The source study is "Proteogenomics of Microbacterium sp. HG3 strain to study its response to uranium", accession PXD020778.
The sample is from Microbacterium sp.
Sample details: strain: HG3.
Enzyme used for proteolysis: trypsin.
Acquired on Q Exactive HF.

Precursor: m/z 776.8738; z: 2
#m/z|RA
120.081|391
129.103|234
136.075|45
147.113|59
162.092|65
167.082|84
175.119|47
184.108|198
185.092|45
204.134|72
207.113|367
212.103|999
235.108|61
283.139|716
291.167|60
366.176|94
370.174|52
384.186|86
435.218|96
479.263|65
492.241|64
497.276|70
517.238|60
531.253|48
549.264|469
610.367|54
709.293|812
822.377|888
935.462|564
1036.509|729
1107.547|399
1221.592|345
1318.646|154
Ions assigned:
| m/z | ion |
|---|---|
| 147.113 | y1 |
| 204.134 | y2 |
| 291.167 | y3 |
| 435.218 | y5 |
| 492.241 | y6 |
| 549.264 | y7 |
| 709.293 | y8 |
| 822.377 | y9 |
| 935.462 | y10 |
| 1036.509 | y11 |
| 1107.547 | y12 |
| 1221.592 | y13 |
| 1318.646 | y14 |
| 235.108 | b2 |
| 517.238 | b5 |
| 129.103 | y1-H2O |
| 531.253 | y7-H2O |
| 207.113 | a2 |
| 167.082 | SP-H2O internal |
| 184.108 | PN-CO internal |
| 185.092 | SP internal |
| 212.103 | PN internal |
| 283.139 | PNA internal |
| 370.174 | SPNA internal |
| 384.186 | PNAT internal |
| 120.081 | imm F |
Peptide call: FSPNATLLC[+57.0215]GGSGSGK [almost certain, 99%]
Formula: C65H105N19O23S | Precursor mass error: -1.3 ppm | Explained intensity: 95%